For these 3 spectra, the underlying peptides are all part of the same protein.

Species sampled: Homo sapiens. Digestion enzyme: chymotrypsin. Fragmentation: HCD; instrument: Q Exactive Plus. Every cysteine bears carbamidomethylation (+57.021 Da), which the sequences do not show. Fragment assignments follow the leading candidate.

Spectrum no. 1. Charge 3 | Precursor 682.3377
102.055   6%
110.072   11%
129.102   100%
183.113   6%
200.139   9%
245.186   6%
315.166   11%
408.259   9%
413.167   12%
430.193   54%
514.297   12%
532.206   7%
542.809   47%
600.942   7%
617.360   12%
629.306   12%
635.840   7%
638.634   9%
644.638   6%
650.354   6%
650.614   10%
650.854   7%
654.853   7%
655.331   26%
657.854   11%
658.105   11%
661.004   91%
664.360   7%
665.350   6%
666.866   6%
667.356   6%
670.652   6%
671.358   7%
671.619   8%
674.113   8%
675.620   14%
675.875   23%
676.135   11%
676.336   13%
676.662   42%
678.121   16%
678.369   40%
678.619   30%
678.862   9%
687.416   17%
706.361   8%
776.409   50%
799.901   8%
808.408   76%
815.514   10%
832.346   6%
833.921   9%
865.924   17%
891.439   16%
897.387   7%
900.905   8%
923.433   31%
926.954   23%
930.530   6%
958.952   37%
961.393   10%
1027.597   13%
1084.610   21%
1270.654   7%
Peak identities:
m/z 245.19: y2
m/z 687.42: y6
m/z 815.51: y7
m/z 408.26: y7^2
m/z 930.53: y8
m/z 1027.60: y9
m/z 514.30: y9^2
m/z 1084.61: y10
m/z 542.81: y10^2
m/z 635.84: y12^2
m/z 808.41: y15^2
m/z 865.92: y16^2
m/z 923.43: y17^2
m/z 958.95: y18^2
m/z 200.14: b2
m/z 315.17: b3
m/z 430.19: b4
m/z 832.35: b8
m/z 961.39: b9
m/z 900.91: b17^2
m/z 776.41: y15-CH4SO^2
m/z 799.90: y15-NH3^2
m/z 833.92: y16-CH4SO^2
m/z 891.44: y17-CH4SO^2
m/z 926.95: y18-CH4SO^2
m/z 183.11: b2-NH3
m/z 413.17: b4-NH3
m/z 661.00: precursor-CH4SO^3
m/z 676.34: precursor-H2O^3
m/z 676.66: precursor-NH3^3
m/z 532.21: PTM[Oxidation]GE internal
m/z 102.06: Imm-E
ID: KADDPTM[Oxidation]GEGPDKARSQLL
Estimated probability: 0.99
Alternative assignments: none in contention

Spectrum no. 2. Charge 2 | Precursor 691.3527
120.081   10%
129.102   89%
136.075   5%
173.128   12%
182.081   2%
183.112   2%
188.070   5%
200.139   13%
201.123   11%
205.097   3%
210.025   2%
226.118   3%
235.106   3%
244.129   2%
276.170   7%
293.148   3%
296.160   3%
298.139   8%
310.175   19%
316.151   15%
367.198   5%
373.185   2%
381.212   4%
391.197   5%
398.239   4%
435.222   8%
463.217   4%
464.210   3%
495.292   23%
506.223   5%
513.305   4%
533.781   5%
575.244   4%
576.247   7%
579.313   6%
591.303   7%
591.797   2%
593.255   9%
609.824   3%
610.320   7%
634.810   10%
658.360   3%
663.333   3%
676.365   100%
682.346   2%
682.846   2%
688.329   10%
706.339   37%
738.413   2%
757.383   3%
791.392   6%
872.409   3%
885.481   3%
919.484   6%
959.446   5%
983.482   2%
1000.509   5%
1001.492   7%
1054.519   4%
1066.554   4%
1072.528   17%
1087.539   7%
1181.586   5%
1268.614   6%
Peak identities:
m/z 182.08: y1
m/z 310.18: y2
m/z 381.21: y3
m/z 579.31: y5
m/z 676.37: y6
m/z 791.39: y7
m/z 919.48: y8
m/z 1066.55: y9
m/z 533.78: y9^2
m/z 1181.59: y10
m/z 1268.61: y11
m/z 634.81: y11^2
m/z 201.12: b2
m/z 316.15: b3
m/z 463.22: b4
m/z 706.34: b6
m/z 1001.49: b9
m/z 1072.53: b10
m/z 293.15: y2-NH3
m/z 658.36: y6-H2O
m/z 183.11: b2-H2O
m/z 298.14: b3-H2O
m/z 688.33: b6-H2O
m/z 983.48: b9-H2O
m/z 1054.52: b10-H2O
m/z 173.13: a2
m/z 435.22: a4
m/z 682.35: precursor-H2O^2
m/z 200.14: AK internal
m/z 244.13: KD internal
m/z 276.17: FK internal
m/z 296.16: PPT internal
m/z 367.20: PPTA internal
m/z 391.20: DFK internal
m/z 398.24: PTAK internal
m/z 495.29: PPTAK internal
m/z 506.22: DFKD internal
m/z 120.08: Imm-F
m/z 136.08: Imm-Y
m/z 682.85: precursor-H2O^2 13C
ID: ISDFKDPPTAKY
Estimated probability: 0.99
Alternative assignments: none in contention

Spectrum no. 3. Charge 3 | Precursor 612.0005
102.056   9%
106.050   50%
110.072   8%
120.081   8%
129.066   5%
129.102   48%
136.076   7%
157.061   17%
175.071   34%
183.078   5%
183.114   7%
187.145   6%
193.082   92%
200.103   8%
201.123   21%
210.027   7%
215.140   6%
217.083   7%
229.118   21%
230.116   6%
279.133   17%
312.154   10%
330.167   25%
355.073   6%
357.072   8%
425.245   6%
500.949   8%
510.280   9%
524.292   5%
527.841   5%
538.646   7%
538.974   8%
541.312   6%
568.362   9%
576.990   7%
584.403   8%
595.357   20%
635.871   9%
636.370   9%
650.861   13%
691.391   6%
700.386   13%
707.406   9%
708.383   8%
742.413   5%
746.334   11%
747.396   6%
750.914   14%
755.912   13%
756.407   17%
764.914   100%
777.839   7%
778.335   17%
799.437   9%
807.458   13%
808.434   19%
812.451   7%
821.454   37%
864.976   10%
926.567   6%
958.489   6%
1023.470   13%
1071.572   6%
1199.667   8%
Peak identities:
m/z 106.05: y1
m/z 193.08: y2
m/z 229.12: b2
m/z 330.17: b3
m/z 926.57: b8
m/z 527.84: b9^2
m/z 635.87: b11^2
m/z 700.39: b12^2
m/z 764.91: b13^2
m/z 821.45: b14^2
m/z 864.98: b15^2
m/z 175.07: y2-H2O
m/z 312.15: b3-H2O
m/z 425.25: b4-H2O
m/z 691.39: b12-H2O^2
m/z 755.91: b13-H2O^2
m/z 756.41: b13-NH3^2
m/z 812.45: b14-H2O^2
m/z 201.12: a2
m/z 187.15: TL-CO internal
m/z 215.14: TL internal
m/z 217.08: DT internal
m/z 102.06: Imm-E
m/z 636.37: b11^2 13C
ID: LDTLKKLNKTDEEISS
Estimated probability: 0.99
Alternative assignments: none in contention

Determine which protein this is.
Syntaxin-binding protein 1 (STXBP1, P61764).

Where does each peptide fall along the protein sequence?
ISDFKDPPTAKY (88-99), KADDPTMGEGPDKARSQLL (213-231), LDTLKKLNKTDEEISS (579-594).

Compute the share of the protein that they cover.
In residues: 47 of 594, or 8%.